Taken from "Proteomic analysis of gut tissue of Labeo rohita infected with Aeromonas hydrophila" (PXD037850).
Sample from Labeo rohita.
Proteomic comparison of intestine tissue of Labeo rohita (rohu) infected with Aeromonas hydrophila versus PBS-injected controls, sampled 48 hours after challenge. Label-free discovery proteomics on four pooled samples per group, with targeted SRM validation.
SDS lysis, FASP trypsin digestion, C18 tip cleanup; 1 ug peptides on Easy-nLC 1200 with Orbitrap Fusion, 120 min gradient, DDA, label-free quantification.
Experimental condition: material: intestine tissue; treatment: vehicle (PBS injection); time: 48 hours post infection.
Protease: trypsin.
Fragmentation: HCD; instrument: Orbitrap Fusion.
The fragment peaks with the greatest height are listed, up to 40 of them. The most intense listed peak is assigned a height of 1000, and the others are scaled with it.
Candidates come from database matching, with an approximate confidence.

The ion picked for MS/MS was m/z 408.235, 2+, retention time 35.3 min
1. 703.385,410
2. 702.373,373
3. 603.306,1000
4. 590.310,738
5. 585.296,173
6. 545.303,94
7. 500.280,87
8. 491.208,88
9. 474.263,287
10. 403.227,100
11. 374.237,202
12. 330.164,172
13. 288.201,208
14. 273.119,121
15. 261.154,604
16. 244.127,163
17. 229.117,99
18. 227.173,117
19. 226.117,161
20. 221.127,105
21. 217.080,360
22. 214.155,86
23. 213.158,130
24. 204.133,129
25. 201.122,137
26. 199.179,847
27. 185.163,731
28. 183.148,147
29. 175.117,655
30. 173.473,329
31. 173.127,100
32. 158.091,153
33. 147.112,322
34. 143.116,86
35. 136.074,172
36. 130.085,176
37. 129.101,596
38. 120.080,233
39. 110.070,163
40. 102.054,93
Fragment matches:
Imm-E: 102.05
y1-17: 158.09
y1: 175.12
a2: 185.16
b2: 213.16
y2-17: 273.12
y3: 403.23
y4: 474.26
y5-18: 585.30
y5: 603.31
y6: 702.37
Leading candidate: IVEALDR, 0.98
Backbone bonds with an ion: 5 of 6 | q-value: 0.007 | Precursor neutral mass: 814.455 Da | Order not shown by the fragments: L5-D6